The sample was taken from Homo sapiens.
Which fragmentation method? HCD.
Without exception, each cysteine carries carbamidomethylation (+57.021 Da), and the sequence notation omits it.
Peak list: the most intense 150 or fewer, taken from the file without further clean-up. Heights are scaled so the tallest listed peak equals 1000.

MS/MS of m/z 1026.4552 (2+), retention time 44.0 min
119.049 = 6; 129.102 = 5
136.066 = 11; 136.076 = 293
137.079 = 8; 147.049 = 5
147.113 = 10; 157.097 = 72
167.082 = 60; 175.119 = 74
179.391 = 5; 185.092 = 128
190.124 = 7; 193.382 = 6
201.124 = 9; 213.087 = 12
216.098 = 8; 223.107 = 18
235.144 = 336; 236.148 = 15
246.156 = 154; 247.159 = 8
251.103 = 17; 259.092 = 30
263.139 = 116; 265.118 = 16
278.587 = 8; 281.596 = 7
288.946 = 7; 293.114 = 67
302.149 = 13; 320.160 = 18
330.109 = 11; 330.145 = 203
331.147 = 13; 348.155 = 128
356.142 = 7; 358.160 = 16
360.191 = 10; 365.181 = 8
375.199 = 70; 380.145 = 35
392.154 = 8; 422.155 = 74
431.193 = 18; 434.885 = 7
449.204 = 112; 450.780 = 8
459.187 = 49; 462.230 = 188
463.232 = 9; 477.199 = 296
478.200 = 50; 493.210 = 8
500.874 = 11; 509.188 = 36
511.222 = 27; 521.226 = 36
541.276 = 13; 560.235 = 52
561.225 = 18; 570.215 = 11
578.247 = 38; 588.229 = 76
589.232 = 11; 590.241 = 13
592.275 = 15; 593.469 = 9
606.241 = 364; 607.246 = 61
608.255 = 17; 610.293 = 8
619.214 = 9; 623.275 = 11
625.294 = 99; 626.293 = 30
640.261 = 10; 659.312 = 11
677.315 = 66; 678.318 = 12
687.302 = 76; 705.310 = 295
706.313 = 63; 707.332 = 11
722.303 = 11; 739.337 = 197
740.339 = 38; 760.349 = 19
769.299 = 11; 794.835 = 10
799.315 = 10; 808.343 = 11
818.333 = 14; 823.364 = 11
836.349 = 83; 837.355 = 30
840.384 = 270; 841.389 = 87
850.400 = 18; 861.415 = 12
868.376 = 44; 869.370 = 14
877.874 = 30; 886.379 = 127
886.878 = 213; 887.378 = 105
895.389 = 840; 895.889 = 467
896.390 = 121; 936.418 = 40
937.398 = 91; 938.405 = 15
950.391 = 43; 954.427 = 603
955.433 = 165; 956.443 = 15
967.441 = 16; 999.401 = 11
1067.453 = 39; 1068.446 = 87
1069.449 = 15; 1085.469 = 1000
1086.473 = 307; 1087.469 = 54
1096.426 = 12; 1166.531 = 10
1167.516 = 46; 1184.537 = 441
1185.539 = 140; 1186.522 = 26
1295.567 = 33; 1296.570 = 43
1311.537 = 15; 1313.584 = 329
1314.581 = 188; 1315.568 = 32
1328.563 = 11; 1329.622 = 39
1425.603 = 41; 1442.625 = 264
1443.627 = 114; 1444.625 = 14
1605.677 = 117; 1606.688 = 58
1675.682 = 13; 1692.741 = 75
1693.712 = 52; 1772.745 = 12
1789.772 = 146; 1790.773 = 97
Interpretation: YVPSYEEVMNTNYSEAR
ID confidence: 99%
Precursor error: +0.8 ppm
Intensity explained: 88%
Protein's organism: Homo sapiens
Stretches of unproven order: Y1-V2
Annotated peaks: {"136.076": "imm(Y)", "137.079": "imm(Y) 13C", "157.097": "int(PS-28)", "167.082": "int(PS-18)", "175.119": "y1", "185.092": "int(PS)", "216.098": "int(NT)", "223.107": "int(SY-28)", "235.144": "a2", "236.148": "a2 13C", "246.156": "y2", "247.159": "y2 13C", "251.103": "int(SY)", "259.092": "int(EE)", "263.139": "b2", "265.118": "int(YE-28)", "293.114": "int(YE)", "330.145": "int(PSY-18)", "331.147": "int(PSY-18) 13C", "348.155": "int(PSY)", "358.160": "int(EEV)", "360.191": "b3", "375.199": "y3", "380.145": "int(SYE)", "422.155": "int(YEE)", "462.230": "y4", "463.232": "y4 13C", "477.199": "int(PSYE)", "478.200": "int(PSYE) 13C", "509.188": "int(SYEE)", "521.226": "int(YEEV)", "592.275": "b5-18", "606.241": "int(PSYEE)", "607.246": "int(PSYEE) 13C", "608.255": "int(PSYEE) 13C2", "610.293": "b5", "625.294": "y5", "626.293": "y5 13C", "705.310": "int(PSYEEV)", "706.313": "int(PSYEEV) 13C", "739.337": "b6", "740.339": "b6 13C", "794.835": "y13-17^2", "823.364": "y7-17", "840.384": "y7", "841.389": "y7 13C", "868.376": "b7", "886.379": "y15-18^2", "886.878": "y15-17^2", "887.378": "y15-17^2 13C", "895.389": "y15^2", "895.889": "y15^2 13C", "896.390": "y15^2 13C2", "936.418": "y8-18", "937.398": "y8-17", "938.405": "y8-17 13C", "954.427": "y8", "955.433": "y8 13C", "956.443": "y8 13C2", "967.441": "b8", "1067.453": "y9-18", "1068.446": "y9-17", "1069.449": "y9-17 13C", "1085.469": "y9", "1086.473": "y9 13C", "1087.469": "y9 13C2", "1166.531": "y10-18", "1167.516": "y10-17", "1184.537": "y10", "1185.539": "y10 13C", "1295.567": "b11-18", "1296.570": "b11-18 13C", "1313.584": "b11", "1314.581": "b11 13C", "1425.603": "y12-17", "1442.625": "y12", "1443.627": "y12 13C", "1444.625": "y12 13C2", "1605.677": "y13", "1606.688": "y13 13C", "1675.682": "y14-17", "1772.745": "y15-17", "1789.772": "y15", "1790.773": "y15 13C"}